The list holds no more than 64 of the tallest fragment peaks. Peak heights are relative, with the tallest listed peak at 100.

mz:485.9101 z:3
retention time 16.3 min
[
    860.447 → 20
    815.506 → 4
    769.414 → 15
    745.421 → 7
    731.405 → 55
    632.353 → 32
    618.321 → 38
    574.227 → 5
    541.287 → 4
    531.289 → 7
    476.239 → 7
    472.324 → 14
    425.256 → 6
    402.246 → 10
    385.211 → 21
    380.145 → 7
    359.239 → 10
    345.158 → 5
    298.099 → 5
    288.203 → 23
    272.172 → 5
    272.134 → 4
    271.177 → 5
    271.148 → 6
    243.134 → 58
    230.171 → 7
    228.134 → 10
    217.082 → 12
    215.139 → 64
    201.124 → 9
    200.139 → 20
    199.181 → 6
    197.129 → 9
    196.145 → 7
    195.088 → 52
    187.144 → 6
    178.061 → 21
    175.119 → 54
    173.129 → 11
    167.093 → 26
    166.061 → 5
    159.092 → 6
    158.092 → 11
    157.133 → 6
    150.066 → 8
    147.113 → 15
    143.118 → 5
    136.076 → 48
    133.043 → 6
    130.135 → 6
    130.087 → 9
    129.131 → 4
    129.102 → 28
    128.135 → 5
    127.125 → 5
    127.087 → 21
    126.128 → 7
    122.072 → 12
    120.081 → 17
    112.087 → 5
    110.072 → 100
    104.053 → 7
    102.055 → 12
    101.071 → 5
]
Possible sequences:
#1 GHTDYIHC[+57.0215]LALR (confidence 0.99)
Calculated mass: 1454.7089 Da | Mass error: -0.3 ppm | Bond coverage: 8 of 11 | Species: Homo sapiens | Precursor neutral mass: 1454.708 Da | Order taken from the database: G1-H2, T3-Y5
Matched peaks: 110.072 (imm(H)); 112.087 (imm(R-NH3)); 133.043 (imm(C(cam))); 136.076 (imm(Y)); 158.092 (y1-NH3); 167.093 (a2); 175.119 (y1); 195.088 (b2); 271.177 (y2-NH3); 288.203 (y2); 345.158 (internal C[+57.0215]LA); 359.239 (y3); 380.145 (internal TDY); 385.211 (y6 2+); 472.324 (y4); 574.227 (b5); 632.353 (y5); 769.414 (y6)

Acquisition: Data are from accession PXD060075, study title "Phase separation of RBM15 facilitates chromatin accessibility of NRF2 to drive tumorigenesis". Source species: Homo sapiens. Cell lysates immunoprecipitated with indicated antibodies, separated by SDS-PAGE, Coomassie stained, in-gel digested, analysed by nano-HPLC MS/MS on a Q Exactive. Protease: trypsin. Fragment spectra were generated by HCD and measured on Q Exactive.